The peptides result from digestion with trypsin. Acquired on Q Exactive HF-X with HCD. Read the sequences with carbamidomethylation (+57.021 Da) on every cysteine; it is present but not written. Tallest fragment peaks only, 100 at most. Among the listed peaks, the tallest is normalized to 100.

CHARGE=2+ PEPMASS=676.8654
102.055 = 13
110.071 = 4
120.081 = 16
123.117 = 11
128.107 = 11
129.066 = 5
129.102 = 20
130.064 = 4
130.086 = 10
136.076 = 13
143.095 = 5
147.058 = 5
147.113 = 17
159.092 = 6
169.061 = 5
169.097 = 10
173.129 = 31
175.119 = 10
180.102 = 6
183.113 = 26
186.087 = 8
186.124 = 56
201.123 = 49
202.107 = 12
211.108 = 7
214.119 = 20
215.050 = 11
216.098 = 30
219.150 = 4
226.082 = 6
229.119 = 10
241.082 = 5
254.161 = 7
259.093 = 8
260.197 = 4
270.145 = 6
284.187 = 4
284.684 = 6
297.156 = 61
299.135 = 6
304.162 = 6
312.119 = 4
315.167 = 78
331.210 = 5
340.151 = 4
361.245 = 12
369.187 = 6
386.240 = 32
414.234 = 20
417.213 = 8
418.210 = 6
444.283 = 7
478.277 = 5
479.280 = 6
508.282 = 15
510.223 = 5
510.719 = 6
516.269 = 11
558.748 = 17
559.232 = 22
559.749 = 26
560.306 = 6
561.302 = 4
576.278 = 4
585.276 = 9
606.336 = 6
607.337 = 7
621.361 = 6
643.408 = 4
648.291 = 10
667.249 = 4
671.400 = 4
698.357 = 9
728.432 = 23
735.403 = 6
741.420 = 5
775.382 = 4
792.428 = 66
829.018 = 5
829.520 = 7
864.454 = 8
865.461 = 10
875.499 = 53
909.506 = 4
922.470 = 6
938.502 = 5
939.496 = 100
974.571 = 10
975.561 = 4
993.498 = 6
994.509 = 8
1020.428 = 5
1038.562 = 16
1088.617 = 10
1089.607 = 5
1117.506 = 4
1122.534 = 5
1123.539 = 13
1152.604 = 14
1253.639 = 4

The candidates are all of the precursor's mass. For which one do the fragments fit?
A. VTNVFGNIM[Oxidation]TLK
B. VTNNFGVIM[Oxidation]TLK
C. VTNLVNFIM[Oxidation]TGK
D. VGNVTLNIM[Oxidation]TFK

The answer is A. Per candidate, the matched b and y ions number 15 for A, 11 for B, 6 for C and 2 for D.

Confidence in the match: 99%
Annotated peaks: 147.113 [y1]; 260.197 [y2]; 361.245 [y3]; 508.282 [y4]; 621.361 [y5]; 735.403 [y6]; 792.428 [y7]; 939.496 [y8]; 1038.562 [y9]; 1152.604 [y10]; 1253.639 [y11]; 201.123 [b2]; 315.167 [b3]; 414.234 [b4]; 561.302 [b5]; 129.102 [y1-H2O]; 130.086 [y1-NH3]; 444.283 [y4-CH4SO]; 728.432 [y7-CH4SO]; 875.499 [y8-CH4SO]; 922.470 [y8-NH3]; 974.571 [y9-CH4SO]; 183.113 [b2-H2O]; 297.156 [b3-H2O]; 173.129 [a2]; 386.240 [a4]; 186.124 [NV-CO internal]; 214.119 [NV internal]; 216.098 [TN internal]; 418.210 [NVFG internal]; 120.081 [imm(F)]